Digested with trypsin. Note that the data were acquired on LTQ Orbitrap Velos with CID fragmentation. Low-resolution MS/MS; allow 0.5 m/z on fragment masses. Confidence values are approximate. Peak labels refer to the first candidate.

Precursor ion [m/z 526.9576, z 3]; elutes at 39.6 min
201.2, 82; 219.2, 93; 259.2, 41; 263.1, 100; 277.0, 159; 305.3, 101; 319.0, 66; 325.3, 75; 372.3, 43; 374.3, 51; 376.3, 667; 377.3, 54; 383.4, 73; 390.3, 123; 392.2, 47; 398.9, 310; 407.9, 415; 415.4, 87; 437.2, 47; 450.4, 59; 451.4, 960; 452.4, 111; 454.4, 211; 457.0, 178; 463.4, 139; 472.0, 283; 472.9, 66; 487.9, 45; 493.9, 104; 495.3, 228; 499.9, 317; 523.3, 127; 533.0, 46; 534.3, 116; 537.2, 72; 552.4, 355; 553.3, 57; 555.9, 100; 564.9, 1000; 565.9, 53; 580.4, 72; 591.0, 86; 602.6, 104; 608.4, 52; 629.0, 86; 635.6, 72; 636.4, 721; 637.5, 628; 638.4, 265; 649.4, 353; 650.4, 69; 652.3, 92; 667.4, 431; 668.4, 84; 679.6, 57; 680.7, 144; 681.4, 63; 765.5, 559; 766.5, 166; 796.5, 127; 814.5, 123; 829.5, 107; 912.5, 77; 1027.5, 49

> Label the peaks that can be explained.
564.9	b7^2
451.4	y1
636.4	b3
376.3	b1
765.5	b4
667.4	y3
407.9	y4^2
552.4	y2
398.9	y4-18^2
495.3	a2
457.0	b5^2
766.5	b4 M+1
463.4	y5-18^2
523.3	b2
796.5	y4-18
814.5	y4
534.3	y2-18
452.4	y1 M+1
602.6	y7^2
555.9	b7-18^2
668.4	y3 M+1
912.5	b5
383.4	b4^2
553.3	y2 M+1
377.3	b1 M+1
608.4	a3
374.3	b4-18^2
1027.5	b6

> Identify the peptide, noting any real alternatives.
1. (itraq8)-AFLEM(ox)DTK(itraq8) | confident, 99%

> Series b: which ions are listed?
b1, b2, b3, b4, b5, b6 and b7.

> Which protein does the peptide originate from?
Alpha-mannosidase 2 (Man2a1, P28494, Rattus norvegicus), residues 620 to 627.

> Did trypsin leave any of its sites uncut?
The peptide contains none.